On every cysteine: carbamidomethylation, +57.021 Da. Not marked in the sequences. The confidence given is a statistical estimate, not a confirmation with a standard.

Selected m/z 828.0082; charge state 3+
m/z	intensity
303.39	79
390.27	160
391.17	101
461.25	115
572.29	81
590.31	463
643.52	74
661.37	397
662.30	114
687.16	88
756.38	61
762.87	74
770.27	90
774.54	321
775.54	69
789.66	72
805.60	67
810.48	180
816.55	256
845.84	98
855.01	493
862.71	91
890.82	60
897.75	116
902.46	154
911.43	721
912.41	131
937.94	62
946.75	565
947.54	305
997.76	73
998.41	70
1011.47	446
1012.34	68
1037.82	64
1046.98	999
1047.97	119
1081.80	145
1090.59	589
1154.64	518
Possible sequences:
1. GDDT(+79.97)DDDMEHEIALALAEASQR: fairly confident, 90%
Mods: phosphorylation on T4 | Elemental formula: C96H153N28O45PS | Mass error: +1.0 ppm | Explained intensity: 81% | Cleavages seen: 8 of 21 | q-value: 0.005 | Measured neutral mass: 2481.003 Da
Peaks accounted for: y2 (303.39) | y3 (390.27) | y4 (461.25) | y5-18 or y11^2 (572.29) | y5 (590.31) | y6 (661.37) | y6 isotope (662.30) | y7-18 (756.38) | b13^2 (762.87) | b14-98^2 (770.27) | y7 (774.54) | y7 isotope (775.54) | b14-18^2 (810.48) | b15-18^2 (845.84) | b15^2 (855.01) | b16-98^2 (862.71) | b17-98^2 (897.75) | b16-18^2 (902.46) | b16^2 (911.43) | b17-18^2 (937.94) | b17^2 (946.75) | b18^2 (1011.47) | b19^2 (1046.98) | b20^2 (1090.59) | b21^2 (1154.64)

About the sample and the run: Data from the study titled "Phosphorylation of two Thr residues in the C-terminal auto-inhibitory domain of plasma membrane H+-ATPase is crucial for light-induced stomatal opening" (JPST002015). The biological source of the sample is Arabidopsis thaliana. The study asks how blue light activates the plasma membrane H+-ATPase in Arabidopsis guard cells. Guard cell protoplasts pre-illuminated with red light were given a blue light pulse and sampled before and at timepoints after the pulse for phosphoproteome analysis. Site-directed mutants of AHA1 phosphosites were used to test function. Sample conditions: material: guard cell protoplasts; extract: phosphopeptides (HAMMOC enrichment). Proteins were proteolysed with trypsin. Note that the instrument was LTQ Orbitrap. Fragment m/z values are accurate only to about 0.5.